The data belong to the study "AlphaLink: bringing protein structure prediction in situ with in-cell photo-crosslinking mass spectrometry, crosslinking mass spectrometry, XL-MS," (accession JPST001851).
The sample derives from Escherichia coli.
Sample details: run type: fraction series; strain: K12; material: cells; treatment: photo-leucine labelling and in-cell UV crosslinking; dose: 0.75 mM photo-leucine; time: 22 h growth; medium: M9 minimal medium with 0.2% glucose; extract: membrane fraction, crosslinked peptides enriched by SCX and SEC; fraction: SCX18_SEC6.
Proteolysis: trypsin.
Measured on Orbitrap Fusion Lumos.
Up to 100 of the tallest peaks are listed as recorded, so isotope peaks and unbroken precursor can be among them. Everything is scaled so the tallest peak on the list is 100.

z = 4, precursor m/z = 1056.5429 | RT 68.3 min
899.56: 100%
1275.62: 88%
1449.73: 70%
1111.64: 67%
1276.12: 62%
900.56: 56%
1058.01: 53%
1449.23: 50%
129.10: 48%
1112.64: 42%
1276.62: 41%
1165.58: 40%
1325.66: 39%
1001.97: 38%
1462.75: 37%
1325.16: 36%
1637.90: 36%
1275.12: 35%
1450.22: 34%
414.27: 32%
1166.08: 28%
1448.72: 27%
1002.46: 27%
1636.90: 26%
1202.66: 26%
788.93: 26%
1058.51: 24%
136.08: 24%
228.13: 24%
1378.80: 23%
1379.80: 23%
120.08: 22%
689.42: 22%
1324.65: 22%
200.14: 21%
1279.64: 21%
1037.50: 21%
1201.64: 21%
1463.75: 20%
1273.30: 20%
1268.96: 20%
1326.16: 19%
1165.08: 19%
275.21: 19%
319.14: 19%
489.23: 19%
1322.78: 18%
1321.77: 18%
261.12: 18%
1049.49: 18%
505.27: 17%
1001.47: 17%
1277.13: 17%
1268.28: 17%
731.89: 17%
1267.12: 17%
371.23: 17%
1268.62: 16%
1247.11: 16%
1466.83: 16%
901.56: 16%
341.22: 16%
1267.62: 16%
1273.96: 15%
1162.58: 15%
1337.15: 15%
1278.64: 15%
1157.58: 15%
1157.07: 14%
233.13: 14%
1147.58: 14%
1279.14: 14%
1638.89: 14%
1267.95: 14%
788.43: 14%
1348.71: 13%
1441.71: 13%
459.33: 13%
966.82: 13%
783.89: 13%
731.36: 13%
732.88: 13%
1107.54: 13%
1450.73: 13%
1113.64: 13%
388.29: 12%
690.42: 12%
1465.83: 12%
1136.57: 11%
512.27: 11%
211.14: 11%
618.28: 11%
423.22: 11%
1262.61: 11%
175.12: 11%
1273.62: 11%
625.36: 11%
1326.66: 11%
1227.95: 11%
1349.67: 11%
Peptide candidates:
  AKLTPYLDELGFNLVGYGC(cam)TTC(cam)IGNSGPLPDPIETAIKK: very high
PTMs: carbamidomethylation on C19 and carbamidomethylation on C22
Chemical formula: C189H300N46O59S2
Precursor error: +2.2 ppm
Intensity explained: 56%
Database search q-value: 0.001
Protein match: Aconitate hydratase A (acnA, P25516)
Position in protein: 483-521
Organism: Escherichia coli
Precursor neutral mass: 4222.142 Da
Order not shown by the fragments: A1-K2, L3-T4, P5-G11, G16-Y17, C19-I23, G24-N25, P28-L29, P30-D31, P32-I33, E34-T35
Marked peaks: 275.21 -> y2 | 388.29 -> y3 | 459.33 -> y4 | 689.42 -> y6 | 899.56 -> y8 | 1111.64 -> y10 | 1321.77 -> y12 | 1378.80 -> y13 | 1465.83 -> y14 | 1636.90 -> y16 | 1136.57 -> y21^2+ | 1165.08 -> y22^2+ | 1275.12 -> y24^2+ | 1324.65 -> y25^2+ | 200.14 -> b2 | 414.27 -> b4 | 1201.64 -> b11 | 1348.71 -> b12 | 1462.75 -> b13 | 731.89 -> b13^2+ | 788.43 -> b14^2+ | 129.10 -> y1-18 | 319.14 -> internal GFN | 423.22 -> internal PLPD | 489.23 -> internal PYLD | 512.27 -> internal PIETA | 618.28 -> internal PYLDE | 625.36 -> internal PIETAI | 731.36 -> internal PYLDEL | 120.08 -> imm(F) | 136.08 -> imm(Y) | 690.42 -> y6 13C | 788.93 -> b14^2+ 13C | 900.56 -> y8 13C | 901.56 -> y8 13C2 | 1112.64 -> y10 13C | 1113.64 -> y10 13C2 | 1165.58 -> y22^2+ 13C | 1166.08 -> y22^2+ 13C2 | 1202.66 -> b11 13C | 1275.62 -> y24^2+ 13C | 1276.12 -> y24^2+ 13C2 | 1276.62 -> y24^2+ 13C3 | 1322.78 -> y12 13C | 1379.80 -> y13 13C | 1463.75 -> b13 13C | 1466.83 -> y14 13C | 1637.90 -> y16 13C | 1638.89 -> y16 13C2